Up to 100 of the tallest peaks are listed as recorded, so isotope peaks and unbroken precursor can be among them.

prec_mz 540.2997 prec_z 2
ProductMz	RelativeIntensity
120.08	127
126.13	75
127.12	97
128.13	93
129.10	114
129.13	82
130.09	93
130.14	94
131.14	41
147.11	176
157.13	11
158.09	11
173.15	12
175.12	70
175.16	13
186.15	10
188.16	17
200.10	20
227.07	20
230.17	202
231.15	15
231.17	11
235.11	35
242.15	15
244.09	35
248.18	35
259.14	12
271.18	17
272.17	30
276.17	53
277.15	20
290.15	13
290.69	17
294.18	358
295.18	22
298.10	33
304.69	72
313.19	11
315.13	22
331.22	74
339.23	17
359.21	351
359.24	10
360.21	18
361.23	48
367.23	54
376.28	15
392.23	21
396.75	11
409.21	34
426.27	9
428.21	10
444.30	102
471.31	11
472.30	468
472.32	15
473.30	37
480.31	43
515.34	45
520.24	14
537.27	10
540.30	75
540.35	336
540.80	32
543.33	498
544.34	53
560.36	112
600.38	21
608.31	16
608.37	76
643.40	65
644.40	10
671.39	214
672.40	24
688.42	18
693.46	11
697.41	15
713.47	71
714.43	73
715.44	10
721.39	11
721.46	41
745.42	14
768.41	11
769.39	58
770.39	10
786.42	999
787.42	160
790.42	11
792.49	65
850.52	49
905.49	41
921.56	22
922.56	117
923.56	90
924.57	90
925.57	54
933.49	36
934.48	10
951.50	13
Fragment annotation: 126.13 is tag reporter; 127.12 is tag reporter; 128.13 is tag reporter; 129.13 is tag reporter; 130.14 is tag reporter; 131.14 is tag reporter; 158.09 is y1-NH3; 175.12 is y1; 230.17 is intact tag; 231.17 is intact tag iso1; 259.14 is y2-NH3; 276.17 is y2; 331.22 is a1; 359.21 is b1; 360.21 is b1 iso1; 444.30 is a2; 472.30 is b2; 473.30 is b2 iso1; 515.34 is a3; 520.24 is y5-NH3; 537.27 is y5; 540.30 is prec++; 540.80 is prec++ iso1; 543.33 is b3; 544.34 is b3 iso1; 608.31 is y6; 721.39 is y7; 786.42 is b6-H2O; 787.42 is b6-H2O iso1; 905.49 is b7
Leading candidate: (tmt)-ELASSSTR (high)
Calculated monoisotopic mass: 1078.5821 Da
Bond coverage: 5 of 7
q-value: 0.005
Protein: Collagen alpha-1(XVII) chain (Col17a1, Q07563)
Observed mass: 1078.585 Da
Order not shown by the fragments: none

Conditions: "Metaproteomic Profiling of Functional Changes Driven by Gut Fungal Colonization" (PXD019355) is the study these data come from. The sample was sourced from Mus musculus. Sample conditions: material: jejunal tissue. The digestion used trypsin. The fragmentation method was HCD, and the measurements were made on Orbitrap Fusion Lumos.